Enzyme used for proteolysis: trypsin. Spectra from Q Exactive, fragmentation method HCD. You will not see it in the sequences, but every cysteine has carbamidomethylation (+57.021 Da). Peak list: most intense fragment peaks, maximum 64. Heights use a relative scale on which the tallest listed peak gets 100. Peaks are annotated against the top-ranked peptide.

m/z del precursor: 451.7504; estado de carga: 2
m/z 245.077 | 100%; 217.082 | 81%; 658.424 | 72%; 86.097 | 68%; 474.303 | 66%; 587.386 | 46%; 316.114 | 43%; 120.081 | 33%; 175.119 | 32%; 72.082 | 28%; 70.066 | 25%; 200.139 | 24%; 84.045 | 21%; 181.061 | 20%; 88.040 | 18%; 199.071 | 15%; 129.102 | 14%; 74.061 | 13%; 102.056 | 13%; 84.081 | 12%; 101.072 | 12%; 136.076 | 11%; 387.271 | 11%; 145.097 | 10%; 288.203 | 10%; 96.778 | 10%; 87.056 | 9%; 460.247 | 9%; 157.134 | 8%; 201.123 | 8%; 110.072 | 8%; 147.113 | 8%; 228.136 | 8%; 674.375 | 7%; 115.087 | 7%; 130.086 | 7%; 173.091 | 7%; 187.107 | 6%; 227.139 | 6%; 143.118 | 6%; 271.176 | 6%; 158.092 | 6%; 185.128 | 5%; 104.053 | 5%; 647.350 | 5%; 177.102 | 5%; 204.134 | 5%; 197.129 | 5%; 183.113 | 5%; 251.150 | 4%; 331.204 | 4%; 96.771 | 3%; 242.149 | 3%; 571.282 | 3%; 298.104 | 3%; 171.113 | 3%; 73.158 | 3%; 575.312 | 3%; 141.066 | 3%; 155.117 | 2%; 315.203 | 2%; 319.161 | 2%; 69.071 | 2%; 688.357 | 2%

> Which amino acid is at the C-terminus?
R (arginine).

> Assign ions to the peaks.
245.077 = b2, 217.082 = a2, 658.424 = y6, 86.097 = imm L/I, 474.303 = y4, 587.386 = y5, 316.114 = b3, 175.119 = y1, 72.082 = imm V, 84.045 = imm E-H2O, 88.040 = a1, 102.056 = imm E, 387.271 = y3, 288.203 = y2, 157.134 = internal-AL-CO, 201.123 = internal-LS, 187.107 = internal-SV, 271.176 = y2-NH3, 158.092 = y1-NH3, 185.128 = internal-AL, 183.113 = internal-LS-H2O, 298.104 = b3-H2O

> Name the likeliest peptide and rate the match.
DEALSVIR 99%

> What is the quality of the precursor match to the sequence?
Calc. m/z 451.7507, error -0.7 ppm.

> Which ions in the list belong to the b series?
b2 and b3.

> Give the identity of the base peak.
m/z 245.077, ion b2, the first 2 residues (DE), charge 1+.

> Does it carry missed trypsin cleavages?
Zero.